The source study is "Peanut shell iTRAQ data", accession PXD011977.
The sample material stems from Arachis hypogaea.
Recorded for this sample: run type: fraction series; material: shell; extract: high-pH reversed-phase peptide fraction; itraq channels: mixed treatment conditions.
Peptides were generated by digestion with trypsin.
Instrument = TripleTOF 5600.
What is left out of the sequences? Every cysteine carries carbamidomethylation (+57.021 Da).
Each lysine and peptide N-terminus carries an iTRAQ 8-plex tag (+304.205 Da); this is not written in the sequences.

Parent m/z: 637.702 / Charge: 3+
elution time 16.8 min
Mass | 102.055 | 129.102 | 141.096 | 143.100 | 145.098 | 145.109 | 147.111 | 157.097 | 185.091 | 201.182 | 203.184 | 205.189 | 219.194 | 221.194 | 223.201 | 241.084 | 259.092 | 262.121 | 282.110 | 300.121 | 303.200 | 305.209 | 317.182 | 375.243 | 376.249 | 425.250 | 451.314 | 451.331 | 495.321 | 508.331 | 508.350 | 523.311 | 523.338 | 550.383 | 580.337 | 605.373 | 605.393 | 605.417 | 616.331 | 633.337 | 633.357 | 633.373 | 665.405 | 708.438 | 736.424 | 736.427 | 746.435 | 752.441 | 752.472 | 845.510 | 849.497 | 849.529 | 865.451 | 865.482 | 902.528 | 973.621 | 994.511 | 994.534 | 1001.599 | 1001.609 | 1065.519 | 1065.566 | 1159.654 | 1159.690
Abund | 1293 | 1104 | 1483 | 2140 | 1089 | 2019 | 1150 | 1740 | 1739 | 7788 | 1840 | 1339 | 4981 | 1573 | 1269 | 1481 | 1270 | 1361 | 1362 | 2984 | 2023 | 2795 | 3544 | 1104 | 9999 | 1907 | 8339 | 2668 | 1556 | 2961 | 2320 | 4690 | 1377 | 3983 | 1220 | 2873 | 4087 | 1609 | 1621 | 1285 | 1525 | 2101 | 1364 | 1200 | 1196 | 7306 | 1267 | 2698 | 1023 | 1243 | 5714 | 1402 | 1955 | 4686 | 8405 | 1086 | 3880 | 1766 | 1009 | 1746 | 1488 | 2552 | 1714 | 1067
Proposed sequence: RGDIVGVTGFPGK
Match confidence: near certain
Modifications: only the fixed ones | Molecular formula: C72[13C]14H143N23[15N]2O23 | Share of listed intensity explained: 28% | Cleavages seen: 9 of 12 | Neutral mass: 1910.084 Da | Order taken from the database: R1-D3, T8-G9
Ion assignments:
902.528: b6
451.314: y1
605.393: y3
317.182: b3++
508.331: y2
605.373: a3
305.209: cleaved tag
303.200: y3++
1001.609: b7
616.331: b3-NH3
633.357: b3
746.435: b4
845.510: b5
580.337: b9++
1159.690: b9
752.472: y4